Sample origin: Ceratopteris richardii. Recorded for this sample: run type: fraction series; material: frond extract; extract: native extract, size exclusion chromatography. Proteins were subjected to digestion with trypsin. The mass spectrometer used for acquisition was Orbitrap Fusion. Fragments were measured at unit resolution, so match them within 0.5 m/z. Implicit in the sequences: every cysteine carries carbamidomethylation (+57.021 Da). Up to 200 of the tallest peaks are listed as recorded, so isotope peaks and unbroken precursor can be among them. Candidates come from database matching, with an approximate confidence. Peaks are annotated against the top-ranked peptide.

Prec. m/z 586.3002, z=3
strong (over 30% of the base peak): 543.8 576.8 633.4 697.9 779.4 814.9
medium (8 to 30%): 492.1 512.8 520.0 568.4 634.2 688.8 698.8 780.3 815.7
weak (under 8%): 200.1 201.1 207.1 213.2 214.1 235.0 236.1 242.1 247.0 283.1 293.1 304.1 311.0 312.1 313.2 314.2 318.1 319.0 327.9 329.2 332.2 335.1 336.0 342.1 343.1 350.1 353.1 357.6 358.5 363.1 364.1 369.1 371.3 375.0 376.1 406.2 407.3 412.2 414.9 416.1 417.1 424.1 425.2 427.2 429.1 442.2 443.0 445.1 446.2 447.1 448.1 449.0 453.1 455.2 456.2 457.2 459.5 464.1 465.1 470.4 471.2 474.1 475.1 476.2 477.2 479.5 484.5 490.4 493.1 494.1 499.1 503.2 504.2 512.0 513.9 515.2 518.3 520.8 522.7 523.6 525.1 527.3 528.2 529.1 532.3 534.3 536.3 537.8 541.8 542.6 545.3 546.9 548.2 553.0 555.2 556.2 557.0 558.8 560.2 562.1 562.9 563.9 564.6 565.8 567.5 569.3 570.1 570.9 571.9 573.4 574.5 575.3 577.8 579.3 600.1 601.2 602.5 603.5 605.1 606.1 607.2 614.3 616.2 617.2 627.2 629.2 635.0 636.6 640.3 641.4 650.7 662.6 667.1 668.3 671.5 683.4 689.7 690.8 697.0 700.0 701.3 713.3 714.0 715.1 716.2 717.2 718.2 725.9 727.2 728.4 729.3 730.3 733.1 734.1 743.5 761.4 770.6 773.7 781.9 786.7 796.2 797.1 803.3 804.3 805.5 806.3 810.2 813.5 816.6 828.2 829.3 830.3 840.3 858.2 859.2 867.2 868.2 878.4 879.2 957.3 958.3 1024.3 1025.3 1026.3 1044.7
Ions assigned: 828.2 y8, 414.9 y8^2+, 1024.3 y10, 512.8 y10^2+, 576.8 y11^2+, 633.4 y12^2+, 697.9 y13^2+, 779.4 y14^2+, 520.0 y14^3+, 814.9 y15^2+, 543.8 y15^3+, 200.1 b3, 363.1 b4, 492.1 b5, 605.1 b6, 733.1 b7, 688.8 y13-H2O^2+, 474.1 b5-H2O, 715.1 b7-H2O, 475.1 b5-H2O M+1, 493.1 b5 M+1, 606.1 b6 M+1, 734.1 b7 M+1, 1025.3 y10 M+1
Potential peptides:
* GAAYELQPVDLSTGAHK, probability 99%
Modifications: none | Elemental formula: C77H121N21O26 | Calculated mass: 1755.8792 Da | Intensity explained: 65% | Cleavages seen: 7 of 16 | Organism: Ceratopteris richardii | Precursor neutral mass: 1755.879 Da | Residues whose order the peaks leave open: G1-A2, P8-V9, D10-K17